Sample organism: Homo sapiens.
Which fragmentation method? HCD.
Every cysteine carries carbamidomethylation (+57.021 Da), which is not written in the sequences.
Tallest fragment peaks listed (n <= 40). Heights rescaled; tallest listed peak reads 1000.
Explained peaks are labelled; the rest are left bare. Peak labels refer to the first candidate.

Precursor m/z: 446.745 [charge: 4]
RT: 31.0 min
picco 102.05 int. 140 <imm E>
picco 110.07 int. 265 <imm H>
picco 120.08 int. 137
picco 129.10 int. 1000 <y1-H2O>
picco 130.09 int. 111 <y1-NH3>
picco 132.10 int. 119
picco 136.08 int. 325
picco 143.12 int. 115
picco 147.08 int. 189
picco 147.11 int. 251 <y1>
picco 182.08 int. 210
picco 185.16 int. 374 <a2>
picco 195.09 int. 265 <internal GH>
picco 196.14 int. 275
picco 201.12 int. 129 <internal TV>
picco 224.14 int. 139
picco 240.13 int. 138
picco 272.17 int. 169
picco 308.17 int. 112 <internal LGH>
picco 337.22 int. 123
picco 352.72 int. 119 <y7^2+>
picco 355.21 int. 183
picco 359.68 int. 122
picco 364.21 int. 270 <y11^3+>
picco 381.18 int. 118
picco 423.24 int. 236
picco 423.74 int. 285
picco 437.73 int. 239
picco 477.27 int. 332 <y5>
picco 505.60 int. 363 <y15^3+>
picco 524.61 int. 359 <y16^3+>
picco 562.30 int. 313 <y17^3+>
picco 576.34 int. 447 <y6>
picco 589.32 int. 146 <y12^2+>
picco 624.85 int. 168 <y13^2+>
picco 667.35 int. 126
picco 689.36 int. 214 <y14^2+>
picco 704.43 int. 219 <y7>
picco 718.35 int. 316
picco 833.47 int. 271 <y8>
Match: VLGHEASGTVEKVGSSVK
Confidence in the match: 99%
Mods: none | Molecular formula: C76H130N22O27 | Theoretical neutral mass: 1782.9476 Da | Intensity explained: 62% | Taxon: Homo sapiens | Measured neutral mass: 1782.951 Da